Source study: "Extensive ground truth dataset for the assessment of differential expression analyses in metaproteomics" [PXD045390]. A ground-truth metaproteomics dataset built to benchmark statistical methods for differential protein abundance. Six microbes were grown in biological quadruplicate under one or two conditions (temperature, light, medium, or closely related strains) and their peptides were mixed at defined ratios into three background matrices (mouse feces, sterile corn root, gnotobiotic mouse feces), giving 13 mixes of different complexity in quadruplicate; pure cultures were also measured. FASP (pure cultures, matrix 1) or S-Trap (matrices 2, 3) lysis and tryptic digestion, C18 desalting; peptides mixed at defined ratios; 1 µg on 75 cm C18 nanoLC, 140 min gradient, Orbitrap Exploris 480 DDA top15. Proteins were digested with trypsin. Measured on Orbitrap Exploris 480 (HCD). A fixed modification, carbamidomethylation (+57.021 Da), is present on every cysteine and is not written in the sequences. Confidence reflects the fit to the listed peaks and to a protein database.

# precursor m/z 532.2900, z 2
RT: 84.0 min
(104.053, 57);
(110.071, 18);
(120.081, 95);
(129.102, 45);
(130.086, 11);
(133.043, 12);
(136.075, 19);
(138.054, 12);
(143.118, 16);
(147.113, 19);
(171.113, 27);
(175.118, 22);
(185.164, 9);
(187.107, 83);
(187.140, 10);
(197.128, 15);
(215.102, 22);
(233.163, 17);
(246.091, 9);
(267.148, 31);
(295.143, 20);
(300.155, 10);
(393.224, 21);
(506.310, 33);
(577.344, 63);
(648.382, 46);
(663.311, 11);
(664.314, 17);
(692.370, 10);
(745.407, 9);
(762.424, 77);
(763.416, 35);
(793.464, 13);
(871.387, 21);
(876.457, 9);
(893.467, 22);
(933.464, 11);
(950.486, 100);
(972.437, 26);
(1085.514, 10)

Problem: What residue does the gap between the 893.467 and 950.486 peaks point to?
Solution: The interval measures 57.019 and matches glycine (G), residue mass 57.021.

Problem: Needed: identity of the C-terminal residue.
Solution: Arginine, R.

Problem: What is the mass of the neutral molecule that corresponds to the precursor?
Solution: 1062.565 Da, calculated as (m/z − 1.00728) × 2.

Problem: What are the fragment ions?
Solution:
175.118,y1
393.224,y3
506.310,y4
577.344,y5
648.382,y6
762.424,y7
893.467,y8
950.486,y9
171.113,b2
933.464,y9-NH3
143.118,a2
246.091,internal-MN
104.053,Imm-M
120.081,Imm-F

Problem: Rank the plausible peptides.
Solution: {"IGMNAALFAR": "99%"}

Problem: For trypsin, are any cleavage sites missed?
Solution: None present.

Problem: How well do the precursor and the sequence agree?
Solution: By calculation the m/z is 532.2895, which means an error of +1.0 ppm.